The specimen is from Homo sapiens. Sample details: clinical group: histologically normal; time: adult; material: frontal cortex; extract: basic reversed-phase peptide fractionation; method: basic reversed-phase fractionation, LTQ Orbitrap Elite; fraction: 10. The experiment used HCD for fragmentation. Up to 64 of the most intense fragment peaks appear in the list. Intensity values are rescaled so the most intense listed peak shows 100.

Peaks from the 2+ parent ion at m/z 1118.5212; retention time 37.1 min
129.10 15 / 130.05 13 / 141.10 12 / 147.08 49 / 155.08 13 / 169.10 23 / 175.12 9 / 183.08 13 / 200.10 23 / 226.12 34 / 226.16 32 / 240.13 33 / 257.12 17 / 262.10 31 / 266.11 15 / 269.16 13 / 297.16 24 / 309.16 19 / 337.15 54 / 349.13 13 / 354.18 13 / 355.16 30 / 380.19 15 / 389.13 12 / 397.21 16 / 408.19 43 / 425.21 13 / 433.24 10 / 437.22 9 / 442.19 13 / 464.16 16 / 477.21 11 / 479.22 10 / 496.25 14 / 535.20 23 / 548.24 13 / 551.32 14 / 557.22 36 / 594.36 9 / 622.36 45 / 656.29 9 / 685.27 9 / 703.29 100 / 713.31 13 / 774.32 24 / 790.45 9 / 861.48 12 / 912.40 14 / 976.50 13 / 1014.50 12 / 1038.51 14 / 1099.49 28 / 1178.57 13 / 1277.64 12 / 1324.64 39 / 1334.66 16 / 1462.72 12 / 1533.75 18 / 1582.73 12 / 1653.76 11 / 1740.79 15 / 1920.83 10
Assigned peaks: 130.05 is y(1)-NH3, 141.10 is internal PA-CO, 147.08 is y(1), 155.08 is internal GP, 169.10 is internal PA, 183.08 is b(2)-NH3, 200.10 is b(2), 226.12 is internal GPA, 226.16 is internal PK, 240.13 is internal PAA, 257.12 is b(3), 262.10 is y(2), 297.16 is internal GPAA, 337.15 is b(4)-NH3, 349.13 is y(3), 354.18 is b(4), 355.16 is internal PAAN(deam), 389.13 is internal AN(deam)SD, 397.21 is internal PVEA, 408.19 is b(5)-NH3, 425.21 is b(5), 442.19 is internal PAAN(deam)S, 464.16 is y(4), 479.22 is b(6)-NH3, 496.25 is b(6), 535.20 is y(5), 551.32 is internal PKPVE, 557.22 is internal PAAN(deam)SD, 622.36 is internal PKPVEA, 685.27 is y(7)-H2O, 703.29 is y(7), 774.32 is y(8), 912.40 is b(10), 1099.49 is y(11), 1324.64 is y(13), 1462.72 is b(15), 1533.75 is b(16), 1582.73 is y(15), 1653.76 is y(16), 1740.79 is y(17)
Peptide call: AQGPAASAEEPKPVEAPAAN(deam)SDQ [0.99]
Modified residues: deamidation on N20
Elemental formula: C93H146N26O38
Mass error: -0.6 ppm
Share of listed intensity explained: 78%
Cleavages seen: 16 of 22
Organism: Homo sapiens
Order taken from the database: A1-Q2, P11-K12, P13-E15, P17-A18